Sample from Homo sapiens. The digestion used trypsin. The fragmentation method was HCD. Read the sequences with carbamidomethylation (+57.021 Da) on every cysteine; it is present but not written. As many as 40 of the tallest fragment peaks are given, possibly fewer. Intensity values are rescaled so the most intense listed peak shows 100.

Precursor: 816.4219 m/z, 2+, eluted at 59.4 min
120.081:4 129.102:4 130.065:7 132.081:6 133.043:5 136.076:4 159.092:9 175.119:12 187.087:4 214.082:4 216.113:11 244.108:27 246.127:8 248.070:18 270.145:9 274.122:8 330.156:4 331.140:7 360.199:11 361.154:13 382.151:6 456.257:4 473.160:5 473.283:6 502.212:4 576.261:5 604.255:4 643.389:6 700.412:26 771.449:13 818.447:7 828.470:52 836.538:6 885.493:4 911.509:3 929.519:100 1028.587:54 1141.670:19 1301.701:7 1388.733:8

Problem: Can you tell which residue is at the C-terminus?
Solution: Arginine, R.

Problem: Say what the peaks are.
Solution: 133.043 [imm(C(cam))], 159.092 [imm(W)], 175.119 [y1], 216.113 [a2], 244.108 [b2], 246.127 [internal CL-CO], 248.070 [internal SC], 274.122 [internal CL], 331.140 [b3], 360.199 [y3], 361.154 [internal SCL], 456.257 [y4-NH3], 473.160 [b4-H2O], 473.283 [y4], 576.261 [a5], 604.255 [b5], 643.389 [y6], 700.412 [y7], 771.449 [y8], 828.470 [y9], 911.509 [y10-H2O], 929.519 [y10], 1028.587 [y11], 1141.670 [y12], 1301.701 [y13], 1388.733 [y14]

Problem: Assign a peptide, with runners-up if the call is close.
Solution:
  GWSCLVTGAGGLLGQR (prob. 99%)

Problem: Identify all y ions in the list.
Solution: y1, y3, y4, y6, y7, y8, y9, y10, y11, y12, y13 and y14.